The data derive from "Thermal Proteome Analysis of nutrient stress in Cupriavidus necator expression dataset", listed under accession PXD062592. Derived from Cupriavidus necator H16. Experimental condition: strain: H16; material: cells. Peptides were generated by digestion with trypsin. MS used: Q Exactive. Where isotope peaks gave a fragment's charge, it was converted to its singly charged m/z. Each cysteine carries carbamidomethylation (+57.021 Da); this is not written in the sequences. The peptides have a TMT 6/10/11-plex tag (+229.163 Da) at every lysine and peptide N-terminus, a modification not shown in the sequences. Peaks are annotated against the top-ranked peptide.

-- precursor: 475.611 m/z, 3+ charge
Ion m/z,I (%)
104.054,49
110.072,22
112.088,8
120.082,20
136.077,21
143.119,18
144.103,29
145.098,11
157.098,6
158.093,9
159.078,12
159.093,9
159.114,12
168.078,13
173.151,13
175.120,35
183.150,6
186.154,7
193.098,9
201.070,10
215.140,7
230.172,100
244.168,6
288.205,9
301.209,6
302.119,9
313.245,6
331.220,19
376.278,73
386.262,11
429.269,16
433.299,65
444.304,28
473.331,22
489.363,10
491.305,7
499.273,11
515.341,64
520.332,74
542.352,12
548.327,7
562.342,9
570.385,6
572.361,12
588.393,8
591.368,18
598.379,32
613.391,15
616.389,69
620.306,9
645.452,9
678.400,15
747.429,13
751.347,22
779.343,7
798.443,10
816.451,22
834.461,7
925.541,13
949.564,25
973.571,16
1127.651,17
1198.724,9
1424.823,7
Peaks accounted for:
376.28  y(1)
433.30  y(2)
520.33  y(3)
591.37  y(4)
678.40  y(5)
331.22  b(1)
444.30  b(2)
515.34  b(3)
616.39  b(4)
747.43  b(5)
834.46  b(6)
598.38  b(4)-H2O
816.45  b(6)-H2O
588.39  a(4)
1424.82  precursor
159.08  SA internal
104.05  imm. M
230.17  whole tag
Match: TLATMSASGK
ID confidence: 0.99
Other candidates: n/a
PTMs: only the fixed ones
Molecular formula: C55[13C]8H111N13[15N]2O19S
Monoisotopic mass: 1423.8110 Da
Matched intensity: 54%
Backbone bonds with an ion: 9 of 9
Source protein: Acetylornithine aminotransferase (argD, Q0K7C1)
Position in protein: 138-147
Organism: Cupriavidus necator
Measured neutral mass: 1423.811 Da